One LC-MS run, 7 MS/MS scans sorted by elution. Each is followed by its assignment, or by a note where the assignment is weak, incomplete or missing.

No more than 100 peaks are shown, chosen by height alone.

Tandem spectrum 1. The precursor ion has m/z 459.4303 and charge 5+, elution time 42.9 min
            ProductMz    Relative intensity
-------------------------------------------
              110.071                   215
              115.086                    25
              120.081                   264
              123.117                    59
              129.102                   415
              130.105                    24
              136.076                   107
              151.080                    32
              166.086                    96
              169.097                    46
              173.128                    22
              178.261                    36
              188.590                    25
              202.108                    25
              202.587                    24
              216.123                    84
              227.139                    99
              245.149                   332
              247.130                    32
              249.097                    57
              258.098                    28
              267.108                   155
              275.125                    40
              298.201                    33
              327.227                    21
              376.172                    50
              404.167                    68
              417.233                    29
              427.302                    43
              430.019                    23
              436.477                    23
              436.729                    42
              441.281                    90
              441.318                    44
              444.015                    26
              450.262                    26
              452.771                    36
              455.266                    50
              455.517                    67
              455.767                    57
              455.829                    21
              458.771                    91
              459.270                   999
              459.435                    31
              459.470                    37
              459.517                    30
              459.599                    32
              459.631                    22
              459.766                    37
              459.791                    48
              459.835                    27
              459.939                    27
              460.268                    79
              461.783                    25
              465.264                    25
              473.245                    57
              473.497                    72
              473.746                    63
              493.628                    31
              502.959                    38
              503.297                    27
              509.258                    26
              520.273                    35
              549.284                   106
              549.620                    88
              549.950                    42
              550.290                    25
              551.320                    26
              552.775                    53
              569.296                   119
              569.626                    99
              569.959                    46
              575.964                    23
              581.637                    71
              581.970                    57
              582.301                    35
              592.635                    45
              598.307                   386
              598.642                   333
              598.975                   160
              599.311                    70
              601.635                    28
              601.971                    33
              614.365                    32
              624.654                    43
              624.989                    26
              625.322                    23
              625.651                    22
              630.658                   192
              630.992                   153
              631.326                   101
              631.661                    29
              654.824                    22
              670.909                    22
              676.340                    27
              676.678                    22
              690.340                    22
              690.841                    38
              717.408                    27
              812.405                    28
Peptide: [Acetyl]-SHHPSGLRAGFSSTSYRRTF
Match confidence: secure
Modifications: acetylation on the N-terminus | Elemental formula: C100H149N33O30 | Calculated monoisotopic mass: 2292.1148 Da | Precursor error: +0.1 ppm | Explained intensity: 39% | Backbone bonds with an ion: 10 of 19 | Protein: Peripherin (PRPH, P41219)
Fragment matches: imm H 110.071, imm F 120.081, imm Y 136.076, y1 166.086, b3 2+ 202.587, b2-H2O 249.097, b2 267.108, a3 376.172, b3 404.167, prec-H2O 5+ 455.829, y8 2+ 509.258, y9 2+ 552.775, y15 3+ 569.296, y15 3+ 13C 569.626, y15 3+ 13C2 569.959, y16 3+ 598.307, y16 3+ 13C 598.642, y16 3+ 13C2 598.975, y16 3+ 13C3 599.311, y17 3+ 630.658, y17 3+ 13C 630.992, y17 3+ 13C2 631.326, y17 3+ 13C3 631.661, y11 2+ 654.824, b18 3+ 676.340, b18 3+ 13C 676.678, y12 2+ 690.340, y6-NH3 812.405

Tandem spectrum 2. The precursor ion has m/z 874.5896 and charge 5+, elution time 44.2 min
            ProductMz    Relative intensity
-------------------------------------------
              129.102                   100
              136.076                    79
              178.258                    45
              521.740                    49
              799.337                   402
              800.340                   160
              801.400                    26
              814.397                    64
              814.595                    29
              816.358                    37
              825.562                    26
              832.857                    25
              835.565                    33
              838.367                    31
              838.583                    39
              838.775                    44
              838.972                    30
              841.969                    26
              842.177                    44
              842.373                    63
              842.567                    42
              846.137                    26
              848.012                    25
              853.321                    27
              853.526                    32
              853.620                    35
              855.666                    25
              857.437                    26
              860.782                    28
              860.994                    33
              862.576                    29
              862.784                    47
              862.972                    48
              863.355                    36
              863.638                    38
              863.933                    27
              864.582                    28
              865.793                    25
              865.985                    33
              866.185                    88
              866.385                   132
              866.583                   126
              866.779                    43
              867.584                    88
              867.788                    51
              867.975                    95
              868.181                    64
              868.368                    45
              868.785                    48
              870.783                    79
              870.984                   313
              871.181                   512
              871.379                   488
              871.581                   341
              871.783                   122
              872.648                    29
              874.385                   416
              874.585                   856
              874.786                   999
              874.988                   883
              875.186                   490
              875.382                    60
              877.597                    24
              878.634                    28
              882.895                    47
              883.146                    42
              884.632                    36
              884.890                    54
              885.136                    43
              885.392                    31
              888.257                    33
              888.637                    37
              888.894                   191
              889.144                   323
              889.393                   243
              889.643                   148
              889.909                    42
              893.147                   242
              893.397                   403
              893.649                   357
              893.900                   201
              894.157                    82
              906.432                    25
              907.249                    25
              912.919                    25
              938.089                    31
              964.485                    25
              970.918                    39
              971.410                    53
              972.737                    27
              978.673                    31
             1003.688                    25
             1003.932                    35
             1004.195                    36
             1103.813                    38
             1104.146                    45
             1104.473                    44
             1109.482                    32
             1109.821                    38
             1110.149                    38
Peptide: none found

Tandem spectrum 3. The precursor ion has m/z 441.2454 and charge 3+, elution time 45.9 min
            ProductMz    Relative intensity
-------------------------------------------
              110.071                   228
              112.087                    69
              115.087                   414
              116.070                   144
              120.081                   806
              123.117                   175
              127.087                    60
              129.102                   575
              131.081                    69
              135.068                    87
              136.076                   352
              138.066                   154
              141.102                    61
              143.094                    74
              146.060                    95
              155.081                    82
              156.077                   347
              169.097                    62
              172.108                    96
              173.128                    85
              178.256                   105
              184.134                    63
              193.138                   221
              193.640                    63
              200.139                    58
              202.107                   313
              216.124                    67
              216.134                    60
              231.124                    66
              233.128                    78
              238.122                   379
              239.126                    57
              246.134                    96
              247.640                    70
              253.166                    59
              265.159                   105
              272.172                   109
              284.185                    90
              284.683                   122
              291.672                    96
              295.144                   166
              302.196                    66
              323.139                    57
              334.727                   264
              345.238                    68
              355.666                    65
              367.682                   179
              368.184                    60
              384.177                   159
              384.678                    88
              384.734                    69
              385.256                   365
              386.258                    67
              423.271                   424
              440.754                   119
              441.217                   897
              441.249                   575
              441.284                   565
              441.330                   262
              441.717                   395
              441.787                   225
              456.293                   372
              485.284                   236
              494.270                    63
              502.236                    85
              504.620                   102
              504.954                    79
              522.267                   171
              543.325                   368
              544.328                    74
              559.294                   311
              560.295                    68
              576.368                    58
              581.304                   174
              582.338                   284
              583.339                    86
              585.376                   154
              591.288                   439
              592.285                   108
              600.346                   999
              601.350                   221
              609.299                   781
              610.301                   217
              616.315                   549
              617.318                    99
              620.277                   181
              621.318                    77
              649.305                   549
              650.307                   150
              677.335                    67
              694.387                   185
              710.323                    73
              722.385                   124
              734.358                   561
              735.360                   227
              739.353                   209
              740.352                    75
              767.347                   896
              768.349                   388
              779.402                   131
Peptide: TRTYSLGSALRP
Match confidence: secure
Modifications: none | Elemental formula: C57H96N18O18 | Calculated monoisotopic mass: 1320.7150 Da | Precursor error: -0.5 ppm | Explained intensity: 30% | Backbone bonds with an ion: 8 of 11 | Protein: Vimentin (VIM, P08670)
Fragment matches: imm R-NH3 112.087, y1 116.070, imm Y 136.076, y2 272.172, y6-H2O 2+ 291.672, y3 385.256, y3 13C 386.258, prec 3+ 441.249, y4 456.293, a4 494.270, b4 522.267, y5 543.325, y5 13C 544.328, a5 581.304, y6-H2O 582.338, y6-H2O 13C 583.339, b5-H2O 591.288, y6 600.346, y6 13C 601.350, b5 609.299, b5 13C 610.301, a6 694.387, b6 722.385, b7 779.402

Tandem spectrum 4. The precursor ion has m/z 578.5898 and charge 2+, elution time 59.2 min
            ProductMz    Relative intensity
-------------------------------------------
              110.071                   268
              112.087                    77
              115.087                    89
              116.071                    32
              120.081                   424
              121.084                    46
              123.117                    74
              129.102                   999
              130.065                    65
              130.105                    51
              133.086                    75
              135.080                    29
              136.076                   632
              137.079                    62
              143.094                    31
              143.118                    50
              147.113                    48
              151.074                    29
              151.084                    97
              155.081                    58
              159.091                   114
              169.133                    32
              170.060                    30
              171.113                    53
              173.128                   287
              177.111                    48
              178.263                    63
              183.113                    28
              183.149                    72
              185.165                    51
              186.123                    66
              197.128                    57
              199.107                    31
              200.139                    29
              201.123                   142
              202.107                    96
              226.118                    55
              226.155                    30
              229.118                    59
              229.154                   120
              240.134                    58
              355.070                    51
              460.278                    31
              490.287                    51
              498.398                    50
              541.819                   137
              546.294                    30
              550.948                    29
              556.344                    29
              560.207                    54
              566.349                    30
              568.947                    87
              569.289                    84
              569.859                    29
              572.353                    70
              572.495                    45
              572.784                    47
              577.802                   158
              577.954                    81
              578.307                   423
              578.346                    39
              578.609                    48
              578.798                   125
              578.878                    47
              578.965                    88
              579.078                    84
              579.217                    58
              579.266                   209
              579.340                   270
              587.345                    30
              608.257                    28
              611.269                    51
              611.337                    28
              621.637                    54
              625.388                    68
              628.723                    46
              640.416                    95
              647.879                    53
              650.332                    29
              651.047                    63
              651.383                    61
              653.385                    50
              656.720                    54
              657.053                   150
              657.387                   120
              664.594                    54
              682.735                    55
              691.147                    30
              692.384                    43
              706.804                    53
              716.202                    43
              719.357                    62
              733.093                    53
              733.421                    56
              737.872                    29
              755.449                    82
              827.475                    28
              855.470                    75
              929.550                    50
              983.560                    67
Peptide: no peptide assigned

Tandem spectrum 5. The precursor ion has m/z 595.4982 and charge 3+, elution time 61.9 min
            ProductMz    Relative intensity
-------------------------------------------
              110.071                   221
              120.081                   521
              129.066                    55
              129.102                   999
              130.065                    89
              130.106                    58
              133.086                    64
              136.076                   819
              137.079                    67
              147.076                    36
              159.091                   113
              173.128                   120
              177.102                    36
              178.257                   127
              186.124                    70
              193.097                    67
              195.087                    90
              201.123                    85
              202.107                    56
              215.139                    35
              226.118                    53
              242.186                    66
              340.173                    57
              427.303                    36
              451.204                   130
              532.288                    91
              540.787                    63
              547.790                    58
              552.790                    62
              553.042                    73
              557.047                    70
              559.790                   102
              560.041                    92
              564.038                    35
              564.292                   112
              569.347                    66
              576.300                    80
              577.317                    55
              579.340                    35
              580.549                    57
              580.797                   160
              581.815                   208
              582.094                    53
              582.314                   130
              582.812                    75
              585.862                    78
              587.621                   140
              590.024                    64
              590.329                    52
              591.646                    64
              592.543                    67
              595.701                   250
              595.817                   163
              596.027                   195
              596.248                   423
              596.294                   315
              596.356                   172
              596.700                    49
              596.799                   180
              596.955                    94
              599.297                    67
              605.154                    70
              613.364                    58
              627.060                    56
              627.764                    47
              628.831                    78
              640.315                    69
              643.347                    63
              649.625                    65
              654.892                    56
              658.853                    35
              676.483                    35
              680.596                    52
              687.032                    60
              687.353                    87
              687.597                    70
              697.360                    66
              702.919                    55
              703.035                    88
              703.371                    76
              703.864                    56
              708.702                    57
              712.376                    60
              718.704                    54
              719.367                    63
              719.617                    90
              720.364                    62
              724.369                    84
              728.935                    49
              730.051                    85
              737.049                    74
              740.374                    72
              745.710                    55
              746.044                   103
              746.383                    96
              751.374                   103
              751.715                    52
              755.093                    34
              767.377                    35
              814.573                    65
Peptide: no reliable match

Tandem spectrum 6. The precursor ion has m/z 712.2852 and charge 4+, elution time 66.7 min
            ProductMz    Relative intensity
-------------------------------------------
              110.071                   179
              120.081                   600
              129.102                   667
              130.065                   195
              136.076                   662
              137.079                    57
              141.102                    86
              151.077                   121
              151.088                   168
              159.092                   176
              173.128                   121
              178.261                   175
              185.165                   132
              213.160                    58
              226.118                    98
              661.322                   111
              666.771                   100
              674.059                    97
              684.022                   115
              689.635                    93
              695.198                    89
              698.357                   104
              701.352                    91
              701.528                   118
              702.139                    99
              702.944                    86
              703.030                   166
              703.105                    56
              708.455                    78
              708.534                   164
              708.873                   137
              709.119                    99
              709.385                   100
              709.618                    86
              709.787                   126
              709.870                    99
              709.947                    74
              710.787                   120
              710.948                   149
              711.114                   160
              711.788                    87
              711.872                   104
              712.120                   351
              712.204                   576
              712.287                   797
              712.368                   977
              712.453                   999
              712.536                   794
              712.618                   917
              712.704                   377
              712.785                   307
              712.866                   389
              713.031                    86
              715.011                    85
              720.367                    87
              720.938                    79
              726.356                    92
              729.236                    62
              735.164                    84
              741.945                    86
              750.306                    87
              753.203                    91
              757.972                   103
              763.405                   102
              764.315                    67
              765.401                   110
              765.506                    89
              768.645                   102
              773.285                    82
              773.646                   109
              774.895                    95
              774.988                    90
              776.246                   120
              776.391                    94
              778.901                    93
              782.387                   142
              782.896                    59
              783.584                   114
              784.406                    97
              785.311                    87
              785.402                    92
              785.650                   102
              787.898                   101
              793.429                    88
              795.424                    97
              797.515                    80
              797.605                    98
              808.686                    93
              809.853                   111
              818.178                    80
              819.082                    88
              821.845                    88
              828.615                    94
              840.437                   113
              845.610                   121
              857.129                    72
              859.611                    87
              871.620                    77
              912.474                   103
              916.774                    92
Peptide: unidentified

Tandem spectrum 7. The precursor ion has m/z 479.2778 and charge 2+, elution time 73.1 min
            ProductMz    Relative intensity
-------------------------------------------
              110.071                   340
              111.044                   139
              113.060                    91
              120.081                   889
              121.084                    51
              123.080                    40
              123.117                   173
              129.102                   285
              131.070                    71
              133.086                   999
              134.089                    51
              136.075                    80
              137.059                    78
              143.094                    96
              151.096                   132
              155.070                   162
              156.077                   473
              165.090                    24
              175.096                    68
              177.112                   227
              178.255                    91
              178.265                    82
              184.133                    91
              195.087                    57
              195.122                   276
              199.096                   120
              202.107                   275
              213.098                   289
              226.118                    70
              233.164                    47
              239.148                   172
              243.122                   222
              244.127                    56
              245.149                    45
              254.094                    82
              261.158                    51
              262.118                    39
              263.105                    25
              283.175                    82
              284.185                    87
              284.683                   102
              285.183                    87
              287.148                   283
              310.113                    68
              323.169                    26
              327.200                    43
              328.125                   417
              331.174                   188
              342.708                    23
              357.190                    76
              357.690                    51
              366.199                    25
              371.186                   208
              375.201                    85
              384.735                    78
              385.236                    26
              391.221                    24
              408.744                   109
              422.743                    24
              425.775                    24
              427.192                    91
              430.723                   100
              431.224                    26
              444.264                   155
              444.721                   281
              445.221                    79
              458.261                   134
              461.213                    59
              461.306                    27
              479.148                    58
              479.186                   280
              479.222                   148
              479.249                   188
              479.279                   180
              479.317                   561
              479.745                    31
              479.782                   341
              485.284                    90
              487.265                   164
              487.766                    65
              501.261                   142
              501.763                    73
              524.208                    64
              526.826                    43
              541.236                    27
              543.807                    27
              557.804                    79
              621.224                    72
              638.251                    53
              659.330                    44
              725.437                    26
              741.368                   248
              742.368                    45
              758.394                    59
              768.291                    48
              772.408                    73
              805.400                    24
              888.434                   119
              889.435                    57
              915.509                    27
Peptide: no reliable match

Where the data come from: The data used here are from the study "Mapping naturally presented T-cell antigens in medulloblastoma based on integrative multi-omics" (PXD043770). The sample was sourced from Homo sapiens. Sample details: material: brain tumor tissue; clinical group: medulloblastoma; extract: HLA class II immunoprecipitation (Tü39 and L243). The spectra come from peptides that were not subjected to protease digestion. These are HCD spectra acquired on Orbitrap Fusion Lumos.